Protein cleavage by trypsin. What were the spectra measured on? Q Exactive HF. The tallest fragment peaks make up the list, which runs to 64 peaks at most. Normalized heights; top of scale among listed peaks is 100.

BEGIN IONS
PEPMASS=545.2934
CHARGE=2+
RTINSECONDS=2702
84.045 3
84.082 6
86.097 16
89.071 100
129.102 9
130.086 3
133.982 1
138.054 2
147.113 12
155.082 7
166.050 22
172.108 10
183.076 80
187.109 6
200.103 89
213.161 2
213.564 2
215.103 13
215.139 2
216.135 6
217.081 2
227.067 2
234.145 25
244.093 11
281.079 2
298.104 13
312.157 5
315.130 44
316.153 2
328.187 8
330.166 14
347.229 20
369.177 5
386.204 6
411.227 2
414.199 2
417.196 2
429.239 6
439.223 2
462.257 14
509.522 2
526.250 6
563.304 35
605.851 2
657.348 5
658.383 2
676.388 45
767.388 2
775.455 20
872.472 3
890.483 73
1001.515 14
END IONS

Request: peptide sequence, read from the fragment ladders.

The precursor ion (m/z 545.2934, charge 2+) has a neutral mass of 1088.572 Da.

Reading the y ions from the C-terminus, with water plus a proton (19.018) as the start:
y1 147.113: +128.095 = K
y2 234.145: +87.032 = S
y3 347.229: +113.084 = L/I
y4 462.257: +115.028 = D
y5 563.304: +101.047 = T
y6 676.388: +113.084 = L/I
y7 775.455: +99.067 = V
y8 890.483: +115.028 = D
How far from the last y ion to MH+? 199.10 = maybe A + Q; order not shown

b ladder as read from the N-terminus, with a proton (1.007) as the base:
b2 200.103: +199.096 = maybe A + Q; order not shown
b3 315.130: +115.027 = D
b4 414.199: +99.069 = V

So far the sequence reads [gap 199.096]DVLTDLSK, with masses in place of the unread parts. L = Leu or Ile.

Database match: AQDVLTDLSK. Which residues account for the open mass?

AQ accounts for the 199.096 gap (calc. 199.096).
Peptide mass: 1088.571 Da (calculated).

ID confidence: 0.99
Fragment annotation:
200.103 b2
183.076 b2-17
890.483 y8
676.388 y6
315.130 b3
563.304 y5
234.145 y2
775.455 y7
347.229 y3
86.097 Imm-L/I
1001.515 y9-17
330.166 int LTD
462.257 y4
298.104 b3-17
215.103 int DV
147.113 y1
244.093 int QD
172.108 a2
129.102 y1-18
328.187 int DVL
84.082 Imm-K-17
386.204 a4
216.135 y2-18
187.109 int DV-28
312.157 int LTD-18
130.086 y1-17
872.472 y8-18
84.045 Imm-Q-17
658.383 y6-18
215.139 int LT
414.199 b4
417.196 int TDLS
213.161 int VL
316.153 int DLS
217.081 int TD